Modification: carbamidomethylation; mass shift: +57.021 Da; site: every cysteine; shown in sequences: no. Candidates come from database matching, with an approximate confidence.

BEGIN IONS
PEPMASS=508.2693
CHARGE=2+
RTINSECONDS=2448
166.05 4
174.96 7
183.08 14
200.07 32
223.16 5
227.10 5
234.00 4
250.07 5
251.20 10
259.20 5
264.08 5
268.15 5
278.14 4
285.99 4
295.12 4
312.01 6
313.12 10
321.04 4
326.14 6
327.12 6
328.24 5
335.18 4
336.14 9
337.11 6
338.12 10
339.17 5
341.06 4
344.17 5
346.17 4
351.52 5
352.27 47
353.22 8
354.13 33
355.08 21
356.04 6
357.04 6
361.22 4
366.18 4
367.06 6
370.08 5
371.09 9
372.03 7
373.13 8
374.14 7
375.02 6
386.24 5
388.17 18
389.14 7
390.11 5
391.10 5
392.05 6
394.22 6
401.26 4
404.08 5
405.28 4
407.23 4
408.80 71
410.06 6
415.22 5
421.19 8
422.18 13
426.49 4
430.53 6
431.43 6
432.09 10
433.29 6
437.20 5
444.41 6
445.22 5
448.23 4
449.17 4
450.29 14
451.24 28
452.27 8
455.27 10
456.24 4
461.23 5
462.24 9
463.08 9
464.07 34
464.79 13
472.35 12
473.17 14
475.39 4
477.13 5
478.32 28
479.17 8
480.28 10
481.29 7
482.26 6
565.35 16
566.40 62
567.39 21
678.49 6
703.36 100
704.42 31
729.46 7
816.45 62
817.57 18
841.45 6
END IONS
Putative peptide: AQIHDIYR
Assignment confidence: very strong, 99%
Close rivals: none found
Monoisotopic mass: 1014.5247 Da | Precursor error: -0.6 ppm | Intensity explained: 48% | Bonds covered: 6 of 7 | Protein: Probable eukaryotic initiation factor 4A (TCDM_08391, V5ASE8) | Protein positions: 184-191 | Order not fixed by the main ion series: A1-Q2
Fragment assignments: 183.08 [b2-NH3], 200.07 [b2], 295.12 [b3-H2O], 313.12 [b3], 338.12 [y2], 352.27 [y5++], 408.80 [y6++], 450.29 [b4], 451.24 [y3], 452.27 [y3 M+1], 565.35 [b5], 566.40 [y4], 567.39 [y4 M+1], 703.36 [y5], 704.42 [y5 M+1], 816.45 [y6], 817.57 [y6 M+1], 841.45 [b7]

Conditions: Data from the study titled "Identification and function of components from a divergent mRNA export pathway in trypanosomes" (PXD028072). The material is from Trypanosoma cruzi Dm28c. The peptides come from proteins digested with trypsin. Instrument = LTQ Orbitrap XL ETD. MS2 resolution: low (0.5 m/z tolerance).